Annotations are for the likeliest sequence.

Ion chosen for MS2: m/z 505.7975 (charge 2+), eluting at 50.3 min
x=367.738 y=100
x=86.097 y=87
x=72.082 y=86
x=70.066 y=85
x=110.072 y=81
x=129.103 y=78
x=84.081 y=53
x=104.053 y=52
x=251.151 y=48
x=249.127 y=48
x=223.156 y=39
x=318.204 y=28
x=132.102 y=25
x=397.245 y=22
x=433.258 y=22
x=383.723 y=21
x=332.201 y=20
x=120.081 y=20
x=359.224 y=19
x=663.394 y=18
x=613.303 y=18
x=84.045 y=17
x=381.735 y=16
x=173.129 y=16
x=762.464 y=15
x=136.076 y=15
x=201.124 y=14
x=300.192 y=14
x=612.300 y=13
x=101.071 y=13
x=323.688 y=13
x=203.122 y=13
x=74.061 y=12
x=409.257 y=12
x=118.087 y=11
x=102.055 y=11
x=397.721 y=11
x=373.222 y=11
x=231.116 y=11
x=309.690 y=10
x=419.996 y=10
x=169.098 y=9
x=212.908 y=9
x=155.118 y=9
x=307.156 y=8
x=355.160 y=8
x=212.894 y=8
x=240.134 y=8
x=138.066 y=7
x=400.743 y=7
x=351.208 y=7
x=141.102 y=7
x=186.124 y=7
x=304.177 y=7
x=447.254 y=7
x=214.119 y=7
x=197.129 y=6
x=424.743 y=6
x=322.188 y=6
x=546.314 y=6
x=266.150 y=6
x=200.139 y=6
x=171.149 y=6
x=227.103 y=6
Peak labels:
118.087,y1 +V
249.127,y2 +M
251.151,b2 +HL
322.188,b3 +A
663.394,b6 +KNV
332.201,b6(2+)
762.464,b7 +V
381.735,b7(2+)
447.254,b8(2+) +M
231.116,y2-H2O
304.177,b3-H2O
433.258,b4-NH3
546.314,b5-H2O
323.688,b6-NH3(2+)
373.222,b7-NH3(2+)
223.156,a2
186.124,internal NV-CO
200.139,internal AK
214.119,internal NV
72.082,Imm-V
84.081,Imm-K-NH3
86.097,Imm-L/I
104.053,Imm-M
110.072,Imm-H
ID: HLAKNVVMV
Conf.: 99%
Other possibilities: none
Modifications: none
Mass error: +6.1 ppm
Intensity explained: 49%
Bond coverage: 5 of 8
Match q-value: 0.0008
Organism: Homo sapiens
Measured neutral mass: 1009.580 Da

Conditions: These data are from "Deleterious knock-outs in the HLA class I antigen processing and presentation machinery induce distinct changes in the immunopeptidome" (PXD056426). The sample analysed here came from Homo sapiens. HLA-I complexes immunoprecipitated with cross-linked W6/32 antibody from 10^8 cells, C18 desalting, iRT spike-in; Easy-nLC 1200 with 450 mm C18 column, 120 min gradient, Q Exactive HF-X, DDA Top20 and DIA. A protease was not used on the sample before the peptides were measured. Tandem mass spectra were obtained by HCD.